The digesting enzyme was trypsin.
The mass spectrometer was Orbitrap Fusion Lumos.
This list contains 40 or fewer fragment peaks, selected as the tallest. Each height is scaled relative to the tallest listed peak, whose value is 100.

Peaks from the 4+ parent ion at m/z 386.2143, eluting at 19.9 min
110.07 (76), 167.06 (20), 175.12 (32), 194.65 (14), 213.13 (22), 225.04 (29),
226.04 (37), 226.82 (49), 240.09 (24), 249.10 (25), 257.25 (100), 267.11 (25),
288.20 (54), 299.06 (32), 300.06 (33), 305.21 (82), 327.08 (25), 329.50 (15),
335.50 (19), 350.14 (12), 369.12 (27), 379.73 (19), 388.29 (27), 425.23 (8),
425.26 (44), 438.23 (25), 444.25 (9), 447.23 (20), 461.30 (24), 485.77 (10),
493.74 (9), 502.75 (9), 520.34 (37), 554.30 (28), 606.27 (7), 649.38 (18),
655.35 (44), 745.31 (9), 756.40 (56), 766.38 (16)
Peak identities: 175.12 y1+, 288.20 y2+, 425.26 y3+, 213.13 y3++, 554.30 y4+, 655.35 y5+, 756.40 y6+, 447.23 y7++, 520.34 b2+, 649.38 b3+, 444.25 b5++, 438.23 y7-H2O++, 502.75 y8-H2O++, 485.77 b6-H2O++, 249.10 EH-H2O internal, 267.11 EH internal, 110.07 imm H, 305.21 tag ion
Best candidate: SK[TMTpro]EHTTEHLR 99%
Theoretical neutral mass: 1540.8282 Da
Intensity explained: 52%
Observed mass: 1540.828 Da
Order taken from the database: S1-K2